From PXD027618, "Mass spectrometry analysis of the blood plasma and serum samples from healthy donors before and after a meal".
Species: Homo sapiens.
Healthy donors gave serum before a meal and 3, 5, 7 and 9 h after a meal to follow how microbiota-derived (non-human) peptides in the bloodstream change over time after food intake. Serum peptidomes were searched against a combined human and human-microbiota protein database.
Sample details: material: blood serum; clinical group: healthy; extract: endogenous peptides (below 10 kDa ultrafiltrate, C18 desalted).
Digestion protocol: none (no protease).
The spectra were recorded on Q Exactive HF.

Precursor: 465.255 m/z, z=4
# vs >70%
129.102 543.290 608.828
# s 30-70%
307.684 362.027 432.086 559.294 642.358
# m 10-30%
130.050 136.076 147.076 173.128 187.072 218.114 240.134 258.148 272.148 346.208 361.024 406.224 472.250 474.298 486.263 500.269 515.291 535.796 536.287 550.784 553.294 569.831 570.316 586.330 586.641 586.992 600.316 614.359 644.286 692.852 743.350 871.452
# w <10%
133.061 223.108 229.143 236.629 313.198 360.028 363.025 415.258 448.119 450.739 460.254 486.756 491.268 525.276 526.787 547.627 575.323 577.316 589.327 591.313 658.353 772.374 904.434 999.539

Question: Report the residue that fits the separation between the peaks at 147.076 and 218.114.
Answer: The gap amounts to 71.038; the matching residue is alanine (A) at residue mass 71.037.

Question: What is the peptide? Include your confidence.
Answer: TVRDAVVGRPSMDKKAQ 99%

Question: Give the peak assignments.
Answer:
  130.05 y1-NH3
  147.08 y1
  173.13 a2
  187.07 int(DA)
  218.11 y2
  229.14 y4-NH3²⁺
  236.63 b4²⁺
  272.15 b5²⁺
  313.20 int(VGR)
  346.21 y3
  406.22 y11³⁺
  472.25 b4
  474.30 y4
  515.29 a5
  525.28 b5-H2O
  543.29 b5
  547.63 b15³⁺
  550.78 y10-NH3²⁺
  553.29 y15³⁺
  559.29 y10²⁺
  569.83 b11²⁺
  586.33 y16³⁺
  589.33 y5
  600.32 y11-NH3²⁺
  608.83 y11²⁺
  614.36 a6
  642.36 b6
  658.35 y12²⁺
  692.85 b13²⁺
  904.43 y8

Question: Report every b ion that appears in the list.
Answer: b4, b5, b6, b11, b13 and b15.